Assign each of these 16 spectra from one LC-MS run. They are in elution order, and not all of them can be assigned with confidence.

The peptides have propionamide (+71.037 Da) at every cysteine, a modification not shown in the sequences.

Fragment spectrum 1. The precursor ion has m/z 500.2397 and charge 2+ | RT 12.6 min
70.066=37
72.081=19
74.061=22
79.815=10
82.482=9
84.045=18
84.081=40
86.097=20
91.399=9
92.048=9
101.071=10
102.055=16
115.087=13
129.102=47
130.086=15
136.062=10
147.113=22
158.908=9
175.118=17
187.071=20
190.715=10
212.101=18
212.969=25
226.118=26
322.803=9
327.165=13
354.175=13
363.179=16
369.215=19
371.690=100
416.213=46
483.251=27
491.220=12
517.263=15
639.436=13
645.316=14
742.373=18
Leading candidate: EGAPQTPGDK, 99%
Elemental formula: C41H66N12O17; Error: -2.0 ppm; Intensity explained: 66%; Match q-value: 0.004
Ion assignments:
mz,ion
371.69,y7^2+
129.10,y1-H2O
416.21,y4
84.08,immonium K-NH3
70.07,immonium P
226.12,internal PQ
147.11,y1
74.06,immonium T
187.07,b2
84.05,immonium E-H2O
742.37,y7
363.18,y7-NH3^2+
102.06,a1
517.26,y5
130.09,y1-NH3
645.32,y6
327.17,internal PQT
354.18,internal GAPQ
101.07,immonium Q

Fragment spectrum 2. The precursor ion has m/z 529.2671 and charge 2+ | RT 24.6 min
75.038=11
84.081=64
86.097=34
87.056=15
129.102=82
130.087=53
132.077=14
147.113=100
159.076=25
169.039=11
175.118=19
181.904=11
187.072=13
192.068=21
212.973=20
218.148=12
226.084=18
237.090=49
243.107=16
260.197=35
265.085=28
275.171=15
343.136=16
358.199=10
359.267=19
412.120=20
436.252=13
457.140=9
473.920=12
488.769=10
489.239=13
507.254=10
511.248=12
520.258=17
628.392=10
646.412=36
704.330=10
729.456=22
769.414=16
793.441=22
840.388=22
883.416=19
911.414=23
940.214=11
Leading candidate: M[Dioxidation]TM[Oxidation]STVVLK, 90%
Elemental formula: C43H80N10O16S2; Error: +0.1 ppm; Intensity explained: 57%; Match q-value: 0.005
Ion assignments:
mz,ion
147.11,y1
129.10,y1-H2O
84.08,immonium K-NH3
130.09,y1-NH3
237.09,a2
646.41,y6
260.20,y2
86.10,immonium L/I
265.09,b2
911.41,b8
793.44,y7
412.12,b3
359.27,y3
520.26,p-H2O^2+

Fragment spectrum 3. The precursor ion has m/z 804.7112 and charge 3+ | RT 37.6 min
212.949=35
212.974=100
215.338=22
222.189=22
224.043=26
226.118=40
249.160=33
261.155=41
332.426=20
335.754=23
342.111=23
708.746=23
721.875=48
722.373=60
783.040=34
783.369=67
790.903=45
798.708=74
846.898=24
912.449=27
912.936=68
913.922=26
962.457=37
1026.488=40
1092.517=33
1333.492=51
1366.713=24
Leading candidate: QTMQVDEHPRPQ[Deamidated]TTMEQLNK, 20%; alternatively QTMQVDEHPRPQTTMEQ[Deamidated]LNK, 15%; alternatively something unlisted, 65%
The fragments leave the site open.
Ion assignments under the best match:
mz,ion
798.71,p-H2O^3+
912.94,y15^2+
722.37,y12^2+
790.90,y13^2+
261.16,y2
1026.49,y17^2+
962.46,y16^2+
846.90,y14-NH3^2+

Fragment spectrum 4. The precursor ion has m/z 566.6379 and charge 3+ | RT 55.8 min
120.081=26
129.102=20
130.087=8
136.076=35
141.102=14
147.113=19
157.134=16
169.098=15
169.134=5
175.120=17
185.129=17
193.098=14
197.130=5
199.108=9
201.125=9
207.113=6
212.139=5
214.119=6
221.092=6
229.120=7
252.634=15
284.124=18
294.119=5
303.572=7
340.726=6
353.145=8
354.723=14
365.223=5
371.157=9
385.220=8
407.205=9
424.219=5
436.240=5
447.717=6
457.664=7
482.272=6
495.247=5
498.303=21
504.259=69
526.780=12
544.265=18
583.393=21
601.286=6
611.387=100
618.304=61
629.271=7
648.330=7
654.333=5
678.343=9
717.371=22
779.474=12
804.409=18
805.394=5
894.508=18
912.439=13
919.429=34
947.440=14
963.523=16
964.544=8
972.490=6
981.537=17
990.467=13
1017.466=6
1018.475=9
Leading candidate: IRDLLPAN[Deamidated]SVNPMTR, 99%
Elemental formula: C72H124N22O23S; Error: -0.7 ppm; Intensity explained: 61%; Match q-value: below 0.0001
Ion assignments:
mz,ion
611.39,b5
504.26,y4
618.30,y5
919.43,y8
717.37,y6
498.30,b4
583.39,a5
284.12,internal PAN[Deamidated]
804.41,y7
544.27,y10^2+
894.51,b8
175.12,y1
981.54,b9
963.52,b9-H2O
169.10,internal PA
252.63,y4^2+
354.72,b6^2+
141.10,internal PA-CO
990.47,y9
779.47,b7
371.16,internal PAN[Deamidated]S
201.13,internal DL-CO
407.21,y3
385.22,b3
229.12,internal DL
214.12,internal VN

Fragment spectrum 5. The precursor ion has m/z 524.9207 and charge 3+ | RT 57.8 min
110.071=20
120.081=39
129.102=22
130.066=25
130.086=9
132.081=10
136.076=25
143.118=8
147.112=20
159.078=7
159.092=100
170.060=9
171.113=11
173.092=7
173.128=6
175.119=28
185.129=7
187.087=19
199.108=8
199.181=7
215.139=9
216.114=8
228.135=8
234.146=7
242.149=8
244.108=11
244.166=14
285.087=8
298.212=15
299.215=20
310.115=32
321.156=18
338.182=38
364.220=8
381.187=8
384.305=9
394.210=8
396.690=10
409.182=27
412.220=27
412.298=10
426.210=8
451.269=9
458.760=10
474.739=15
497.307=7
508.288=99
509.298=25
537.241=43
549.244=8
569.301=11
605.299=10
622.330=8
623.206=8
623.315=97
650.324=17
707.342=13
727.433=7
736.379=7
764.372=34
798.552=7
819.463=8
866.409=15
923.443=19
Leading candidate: DGHVQLGGWN[Deamidated]GIYR, 99%
Elemental formula: C70H101N21O21; Error: -5.0 ppm; Intensity explained: 61%; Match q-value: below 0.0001
Ion assignments:
mz,ion
159.09,immonium W
508.29,y4
623.32,y5
537.24,b5
338.18,y2
764.37,b8
310.12,b3
175.12,y1
409.18,b4
136.08,immonium Y
110.07,immonium H
923.44,y8
321.16,y2-NH3
650.32,b6
866.41,y7
707.34,b7
171.11,internal LG
244.11,internal GW
396.69,y6-NH3^2+
451.27,y3
143.12,internal LG-CO
381.19,a4
216.11,internal GW-CO
228.14,internal VQ
242.15,internal QL
622.33,a6
736.38,a8

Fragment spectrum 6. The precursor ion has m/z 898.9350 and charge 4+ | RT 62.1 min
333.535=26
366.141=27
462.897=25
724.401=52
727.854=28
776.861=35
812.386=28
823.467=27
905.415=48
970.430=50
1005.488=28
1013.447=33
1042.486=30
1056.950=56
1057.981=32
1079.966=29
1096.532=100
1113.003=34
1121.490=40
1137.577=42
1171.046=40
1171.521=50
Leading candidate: LASGNPAIVQDAIVESSEGEAAQQEPEHGEDTIAK selected as M+2, 90%
Elemental formula: C150H240N42O60; Intensity explained: 58%; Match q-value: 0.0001
Ion assignments:
mz,ion
1096.53,y10
1056.95,y20^2+
724.40,b8
905.42,y17^2+
1137.58,b12
1171.05,y22^2+
1121.49,y21^2+
776.86,y14^2+
1013.45,y19^2+
812.39,y15^2+
823.47,b9

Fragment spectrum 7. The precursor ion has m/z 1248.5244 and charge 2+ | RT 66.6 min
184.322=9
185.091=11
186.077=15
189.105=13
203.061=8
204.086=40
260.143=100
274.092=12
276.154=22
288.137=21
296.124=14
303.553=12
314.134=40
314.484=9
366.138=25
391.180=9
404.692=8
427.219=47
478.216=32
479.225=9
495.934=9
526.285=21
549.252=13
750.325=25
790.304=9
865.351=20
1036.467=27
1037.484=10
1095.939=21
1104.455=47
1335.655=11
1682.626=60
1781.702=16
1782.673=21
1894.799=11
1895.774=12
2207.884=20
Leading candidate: CIAGRWKCDGDHDCADGSDEK selected as M+2, 60%; alternatively something unlisted, 40%
Ion assignments:
mz,ion
260.14,a2
478.22,y4
276.15,y2
288.14,b2
391.18,y3

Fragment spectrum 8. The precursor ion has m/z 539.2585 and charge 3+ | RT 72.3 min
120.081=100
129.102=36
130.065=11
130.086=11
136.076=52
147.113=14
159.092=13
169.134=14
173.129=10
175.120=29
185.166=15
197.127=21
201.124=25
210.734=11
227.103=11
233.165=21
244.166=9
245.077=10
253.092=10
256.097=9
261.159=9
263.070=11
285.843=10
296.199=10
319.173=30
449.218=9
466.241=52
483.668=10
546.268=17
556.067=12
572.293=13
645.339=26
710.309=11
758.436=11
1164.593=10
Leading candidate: VPVWYIM[Oxidation]DEFGSR selected as M+1, 99%
Elemental formula: C75H107N17O21S; Intensity explained: 62%; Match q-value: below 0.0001
Ion assignments:
mz,ion
120.08,immonium F
466.24,y4
136.08,immonium Y
319.17,y3
175.12,y1
645.34,b5
197.13,b2
546.27,internal PVWY
169.13,a2
159.09,immonium W
758.44,b6
263.07,internal M[Oxidation]D
710.31,y6
296.20,b3
245.08,internal DE
449.22,y4-NH3

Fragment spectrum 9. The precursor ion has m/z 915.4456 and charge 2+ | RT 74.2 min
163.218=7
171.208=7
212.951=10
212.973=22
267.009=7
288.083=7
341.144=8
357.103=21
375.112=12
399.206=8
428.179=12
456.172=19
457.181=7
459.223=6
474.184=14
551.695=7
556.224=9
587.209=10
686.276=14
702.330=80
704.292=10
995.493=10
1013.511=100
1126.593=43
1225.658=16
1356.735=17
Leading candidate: N[Deamidated]GDSVMVLPTIPEEEAK, 90%
Elemental formula: C78H128N18O30S; Error: +0.1 ppm; Intensity explained: 76%; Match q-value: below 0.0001
Ion assignments:
mz,ion
1013.51,y9
702.33,y6
1126.59,y10
357.10,b4-H2O
456.17,b5-H2O
1225.66,y11
686.28,b7-H2O
474.18,b5
375.11,b4
704.29,b7
587.21,b6-H2O
995.49,y9-H2O
556.22,internal PEEEA
288.08,b3

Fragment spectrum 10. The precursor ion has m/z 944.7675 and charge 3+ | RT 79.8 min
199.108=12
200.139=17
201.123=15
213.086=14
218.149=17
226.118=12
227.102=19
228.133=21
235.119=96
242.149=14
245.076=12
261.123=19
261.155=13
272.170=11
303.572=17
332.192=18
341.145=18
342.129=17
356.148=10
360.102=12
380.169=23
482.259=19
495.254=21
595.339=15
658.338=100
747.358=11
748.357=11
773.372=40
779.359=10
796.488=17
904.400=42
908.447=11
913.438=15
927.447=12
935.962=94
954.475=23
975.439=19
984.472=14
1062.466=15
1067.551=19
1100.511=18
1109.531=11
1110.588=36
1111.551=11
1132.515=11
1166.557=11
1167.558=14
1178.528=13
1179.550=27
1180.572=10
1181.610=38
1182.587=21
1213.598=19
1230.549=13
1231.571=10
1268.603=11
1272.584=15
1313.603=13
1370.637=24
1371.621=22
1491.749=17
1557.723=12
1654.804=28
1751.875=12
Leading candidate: LGPDVITEEINIDDEDSAMDPEDVAK selected as M+2, 80%; alternatively LGPDVITEEIN[Deamidated]IDDEDSAMDPEDVAK selected as M+1, 5%
The extra dalton could be deamidation or an isotope peak.
Ion assignments under the best match:
mz,ion
658.34,y6
904.40,y8
773.37,y7
1181.61,b11
954.48,b9
1067.55,b10
482.26,b5
975.44,y9
218.15,y2
200.14,y2-H2O
342.13,internal DPE
201.12,y2-NH3
595.34,b6
1062.47,y10
360.10,internal DDE

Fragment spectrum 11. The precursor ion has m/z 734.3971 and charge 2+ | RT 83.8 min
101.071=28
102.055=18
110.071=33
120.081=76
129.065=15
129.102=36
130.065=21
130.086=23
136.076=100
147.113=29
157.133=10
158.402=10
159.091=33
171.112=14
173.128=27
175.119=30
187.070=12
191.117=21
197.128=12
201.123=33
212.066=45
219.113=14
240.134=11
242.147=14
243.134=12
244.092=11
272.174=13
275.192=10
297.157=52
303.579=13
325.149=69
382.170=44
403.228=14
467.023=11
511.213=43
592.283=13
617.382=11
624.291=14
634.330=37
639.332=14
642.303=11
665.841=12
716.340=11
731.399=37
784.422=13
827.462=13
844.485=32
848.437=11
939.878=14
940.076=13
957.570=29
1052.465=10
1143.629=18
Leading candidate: N[Ammonia-loss]NLGELINTLNAAK, 35%; alternatively NN[Ammonia-loss]LGELINTLNAAK, 35%; alternatively something unlisted, 30%
The fragments leave the site open.
Ion assignments under the best match:
mz,ion
325.15,b3
297.16,a3
212.07,b2
382.17,b4
511.21,b5
731.40,y7
129.10,y1-H2O
201.12,y2-NH3
844.49,y8
147.11,y1
957.57,y9
130.09,y1-NH3
1143.63,y11
102.06,immonium E
403.23,y4
624.29,b6
827.46,y8-NH3

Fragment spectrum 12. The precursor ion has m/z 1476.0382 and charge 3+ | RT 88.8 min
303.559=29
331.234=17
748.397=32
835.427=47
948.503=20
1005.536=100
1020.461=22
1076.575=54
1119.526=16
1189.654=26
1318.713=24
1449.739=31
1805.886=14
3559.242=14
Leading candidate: YLSQEEAQAVDQELFNEYQFSVDQLMELAGLSCATAIAK selected as M+2, 80%; alternatively YLSQEEAQAVDQELFN[Deamidated]EYQFSVDQLMELAGLSCATAIAK selected as M+1, 5%; alternatively something unlisted, 15%
The extra dalton could be deamidation or an isotope peak.
Ion assignments under the best match:
mz,ion
1005.54,y10
1076.58,y11
835.43,y8
748.40,y7
1449.74,y14
1189.65,y12
1318.71,y13
1020.46,b9
948.50,y9
331.23,y3
1119.53,b10
1805.89,y17

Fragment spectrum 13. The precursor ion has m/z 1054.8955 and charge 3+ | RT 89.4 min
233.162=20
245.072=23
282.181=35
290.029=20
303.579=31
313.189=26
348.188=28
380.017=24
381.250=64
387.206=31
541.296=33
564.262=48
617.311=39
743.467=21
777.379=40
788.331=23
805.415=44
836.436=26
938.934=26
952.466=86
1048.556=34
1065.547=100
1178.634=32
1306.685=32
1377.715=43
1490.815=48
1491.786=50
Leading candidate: IVCVMGPIDDSVASLVIAQLLFLQSESNK selected as M+2, 90%
Elemental formula: C140H234N34O44S2; Intensity explained: 55%; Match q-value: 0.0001
Ion assignments:
mz,ion
1065.55,y9
952.47,y8
1490.82,y13
564.26,y5
805.42,y7
1377.72,y12
617.31,b5
1048.56,p-NH3^3+
1306.69,y11
1178.63,y10
387.21,b3
348.19,y3

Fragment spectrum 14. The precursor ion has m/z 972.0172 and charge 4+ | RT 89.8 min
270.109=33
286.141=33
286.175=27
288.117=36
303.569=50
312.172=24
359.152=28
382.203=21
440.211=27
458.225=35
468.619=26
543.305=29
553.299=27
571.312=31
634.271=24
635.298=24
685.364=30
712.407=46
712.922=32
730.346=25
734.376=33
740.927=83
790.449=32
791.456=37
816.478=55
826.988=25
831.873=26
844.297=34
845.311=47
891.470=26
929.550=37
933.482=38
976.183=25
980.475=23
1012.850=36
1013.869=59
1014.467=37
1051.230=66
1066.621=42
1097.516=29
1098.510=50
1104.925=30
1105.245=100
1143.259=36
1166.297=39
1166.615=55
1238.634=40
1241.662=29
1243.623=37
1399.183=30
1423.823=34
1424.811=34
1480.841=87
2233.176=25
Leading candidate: AVDTALYILQWEDREGLQMAVGPFLHILESNLLK selected as M+2, 85%; alternatively something unlisted, 15%
Elemental formula: C178H280N44O51S; Intensity explained: 38%; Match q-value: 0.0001
Ion assignments:
mz,ion
1480.84,y13
740.93,y13^2+
816.48,y7
712.41,y12^2+
1066.62,y9
1166.30,y30^3+
929.55,y8
288.12,internal DTA
458.23,b5
1423.82,y12
286.14,b3
270.11,internal DTA-H2O
734.38,b7
790.45,y14^2+
571.31,b6
1104.93,y28^3+
553.30,b6-H2O
440.21,b5-H2O
286.18,internal TAL

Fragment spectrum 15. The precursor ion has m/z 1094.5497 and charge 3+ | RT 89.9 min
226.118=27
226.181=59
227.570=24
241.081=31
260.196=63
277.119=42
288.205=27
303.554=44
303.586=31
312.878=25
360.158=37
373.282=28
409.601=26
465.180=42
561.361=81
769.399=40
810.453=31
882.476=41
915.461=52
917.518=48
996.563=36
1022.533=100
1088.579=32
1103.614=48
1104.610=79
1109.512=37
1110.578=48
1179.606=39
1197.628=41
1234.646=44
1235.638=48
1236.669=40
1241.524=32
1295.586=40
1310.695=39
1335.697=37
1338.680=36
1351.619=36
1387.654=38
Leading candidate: NVTFHGILLDSLFEENNTMWQEVSTLLK selected as M+3, 35%; alternatively NVTFHGILLDSLFEENN[Deamidated]TMWQEVSTLLK selected as M+2, 35%; alternatively NVTFHGILLDSLFEEN[Deamidated]NTMWQEVSTLLK selected as M+2, 20%
The extra dalton could be deamidation or an isotope peak.
Ion assignments under the best match:
mz,ion
561.36,y5
1104.61,y9 isotope
260.20,y2
915.46,b16^2+
917.52,y8
1103.61,y9
1110.58,b10
1234.65,y10
1197.63,b11
882.48,b8
769.40,b7
1310.70,b12
1179.61,b11-H2O
1335.70,y11
373.28,y3

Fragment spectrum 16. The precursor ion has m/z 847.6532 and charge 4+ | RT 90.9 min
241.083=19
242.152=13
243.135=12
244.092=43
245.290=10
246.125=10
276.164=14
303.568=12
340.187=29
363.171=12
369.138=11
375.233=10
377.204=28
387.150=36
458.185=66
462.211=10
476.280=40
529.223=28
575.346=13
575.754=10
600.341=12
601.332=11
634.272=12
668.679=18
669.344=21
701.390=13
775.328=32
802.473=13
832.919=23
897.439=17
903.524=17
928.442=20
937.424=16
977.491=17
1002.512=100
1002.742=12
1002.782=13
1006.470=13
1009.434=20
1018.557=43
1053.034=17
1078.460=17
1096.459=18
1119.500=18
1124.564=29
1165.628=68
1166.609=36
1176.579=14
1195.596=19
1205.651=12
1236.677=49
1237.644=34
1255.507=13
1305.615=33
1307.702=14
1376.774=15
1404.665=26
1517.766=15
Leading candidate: KSM[Oxidation]PEADFSSWTPLEFLVETFHDWITEK selected as M+1, 99%
Elemental formula: C157H224N34O48S; Intensity explained: 34%; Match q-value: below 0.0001
Ion assignments:
mz,ion
1002.51,y16^2+
1305.62,y10
775.33,b7
340.19,internal PLE
377.20,y3
1404.67,y11
832.92,y13^2+
1009.43,b9
928.44,y7
1096.46,b10
668.68,y16^3+
1053.03,y17^2+
897.44,y14^2+
1078.46,b10-H2O
1517.77,y12
1176.58,y9
363.17,b3
600.34,internal PLEFL

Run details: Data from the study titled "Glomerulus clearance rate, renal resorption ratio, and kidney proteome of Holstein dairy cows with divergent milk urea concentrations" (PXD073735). Sample organism: Bos taurus. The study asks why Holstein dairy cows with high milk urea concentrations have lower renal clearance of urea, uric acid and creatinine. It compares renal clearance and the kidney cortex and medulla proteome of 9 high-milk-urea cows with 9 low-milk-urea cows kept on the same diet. The sample: strain: German Holstein; material: kidney cortex and medulla; medium: total mixed ration, 15% crude protein. The digestion used trypsin. The data come from Q Exactive HF.